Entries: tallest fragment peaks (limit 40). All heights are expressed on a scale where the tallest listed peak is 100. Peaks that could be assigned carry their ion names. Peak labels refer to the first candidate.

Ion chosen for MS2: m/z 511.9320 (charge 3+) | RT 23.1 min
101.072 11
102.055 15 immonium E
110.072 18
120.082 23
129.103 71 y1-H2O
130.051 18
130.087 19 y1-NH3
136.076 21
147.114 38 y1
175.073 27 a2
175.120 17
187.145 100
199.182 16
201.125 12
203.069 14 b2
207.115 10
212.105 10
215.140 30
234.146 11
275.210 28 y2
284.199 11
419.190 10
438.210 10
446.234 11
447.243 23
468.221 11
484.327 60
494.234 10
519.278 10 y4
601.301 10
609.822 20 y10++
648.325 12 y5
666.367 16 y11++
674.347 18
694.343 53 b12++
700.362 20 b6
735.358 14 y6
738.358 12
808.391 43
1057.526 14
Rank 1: DSLIRDVSEEDKK [99%]
Modified residues: none
Molecular formula: C63H108N18O26
Precursor error: +3.9 ppm
Share of listed intensity explained: 40%
From protein: ATP-dependent clpX-like chaperone, mitochondrial (MCX1, P38323)
Residues: 482-494
Neutral mass: 1532.774 Da

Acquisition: Sample origin: Saccharomyces cerevisiae. Cleavage enzyme: trypsin. Fragmented using HCD.